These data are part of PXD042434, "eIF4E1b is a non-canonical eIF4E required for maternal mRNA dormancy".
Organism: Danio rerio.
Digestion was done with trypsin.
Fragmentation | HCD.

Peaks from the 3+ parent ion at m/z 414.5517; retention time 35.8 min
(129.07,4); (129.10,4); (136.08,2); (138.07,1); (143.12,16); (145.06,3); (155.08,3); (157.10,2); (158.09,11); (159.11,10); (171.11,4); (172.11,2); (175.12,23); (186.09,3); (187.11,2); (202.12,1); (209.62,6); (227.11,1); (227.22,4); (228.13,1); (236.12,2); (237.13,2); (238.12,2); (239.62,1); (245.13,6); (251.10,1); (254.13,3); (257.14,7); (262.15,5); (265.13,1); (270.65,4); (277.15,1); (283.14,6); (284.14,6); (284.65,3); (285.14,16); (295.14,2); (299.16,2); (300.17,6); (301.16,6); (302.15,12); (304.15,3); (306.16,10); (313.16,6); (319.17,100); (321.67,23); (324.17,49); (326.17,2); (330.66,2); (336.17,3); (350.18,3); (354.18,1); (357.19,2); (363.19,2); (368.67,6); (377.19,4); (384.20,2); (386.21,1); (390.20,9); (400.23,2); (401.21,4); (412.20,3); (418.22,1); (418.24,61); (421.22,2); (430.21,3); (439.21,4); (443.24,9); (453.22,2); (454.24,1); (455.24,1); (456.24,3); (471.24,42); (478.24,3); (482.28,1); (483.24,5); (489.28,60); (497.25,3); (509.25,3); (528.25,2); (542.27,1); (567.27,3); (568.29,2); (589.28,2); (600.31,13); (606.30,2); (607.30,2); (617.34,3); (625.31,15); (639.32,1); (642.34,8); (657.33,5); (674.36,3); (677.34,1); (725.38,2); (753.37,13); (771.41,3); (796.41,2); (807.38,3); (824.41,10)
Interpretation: SVHFPGQAVGSR
P(correct): 0.99
Chemical formula: C54H84N18O16
Precursor error: +1.6 ppm
Explained intensity: 82%
Bonds covered: 10 of 11
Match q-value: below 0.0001
Protein: Glutamine--fructose-6-phosphate aminotransferase [isomerizing] 1 isoform X1 (gfpt1, A0AC58G7W6)
Organism: Danio rerio
Precursor neutral mass: 1240.633 Da
Residues the ladder does not order: S1-V2
Marked peaks:
y(3): 319.17
y(4): 418.24
y(5): 489.28
b(3): 324.17
b(4): 471.24
y(1): 175.12
internal AV-28: 143.12
internal HF: 285.14
b(6): 625.31
b(7): 753.37
y(6)-17: 600.31
y(3)-17: 302.15
y(1)-17: 158.09
a(2): 159.11
b(3)-18: 306.16
b(8): 824.41
a(4): 443.24
internal HF-28: 257.14
y(4)(2+): 209.62
b(7)-17(2+): 368.67
internal PGQ: 283.14
y(6)-18(2+): 300.17
b(6)(2+): 313.16
y(3)-18: 301.16
y(2)-17: 245.13
y(7)-17: 657.33
y(2): 262.15
internal HFPG: 439.21
internal AV: 171.11
b(7)(2+): 377.19
internal VG-28: 129.10
y(4)-17: 401.21
y(7): 674.36
internal PG: 155.08
b(5)(2+): 284.65
y(6): 617.34
y(8): 771.41
b(6)-18(2+): 304.15
internal GQ: 186.09
b(8)-17: 807.38
internal FPGQ: 430.21
internal GS: 145.06
a(8): 796.41
b(6)-18: 607.30
y(4)-18: 400.23
internal VG: 157.10
a(7): 725.38
b(2): 187.11
internal VH: 237.13
b(5): 568.29
b(4)-18: 453.22
internal VHF: 384.20
b(4)(2+): 236.12
y(8)(2+): 386.21
internal AVG: 228.13
b(4)-18(2+): 227.11
internal PGQA: 354.18